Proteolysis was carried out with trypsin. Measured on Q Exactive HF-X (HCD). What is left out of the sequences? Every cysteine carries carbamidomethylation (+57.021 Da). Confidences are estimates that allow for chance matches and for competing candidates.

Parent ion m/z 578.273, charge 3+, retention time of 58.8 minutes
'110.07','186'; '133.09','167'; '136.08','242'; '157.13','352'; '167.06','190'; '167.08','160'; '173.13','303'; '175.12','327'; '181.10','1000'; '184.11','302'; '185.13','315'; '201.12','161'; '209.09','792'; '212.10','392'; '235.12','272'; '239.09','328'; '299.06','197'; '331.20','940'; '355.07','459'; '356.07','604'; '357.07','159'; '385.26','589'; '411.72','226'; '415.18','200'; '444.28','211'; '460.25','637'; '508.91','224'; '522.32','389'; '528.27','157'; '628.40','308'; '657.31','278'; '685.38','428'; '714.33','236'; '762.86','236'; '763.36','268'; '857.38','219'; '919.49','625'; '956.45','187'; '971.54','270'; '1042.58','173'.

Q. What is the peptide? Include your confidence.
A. [-17.0265]-QPPNCSFPHYHPLR
P(correct): 99%
Other candidates: n/a

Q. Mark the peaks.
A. 110.07 imm. H | 136.08 imm. Y | 175.12 y(1)+ | 181.10 a(2)+ | 184.11 int PN-CO | 209.09 b(2)+ | 212.10 int PN | 235.12 int PH | 385.26 y(3)+ | 411.72 y(6)++ | 460.25 y(7)++ | 508.91 y(12)+++ | 522.32 y(4)+ | 657.31 y(10)++ | 685.38 y(5)+ | 714.33 y(11)++ | 762.86 y(12)++ | 763.36 y(12)++ isotope | 919.49 y(7)+
Apparently also in the isolation window: IADEVAIIPSK (2+), giving 185.13 b(2)+ | 331.20 y(3)+ | 444.28 y(4)+ | 528.27 b(5)+ | 628.40 y(6)+ | 971.54 y(9)+ | 1042.58 y(10)+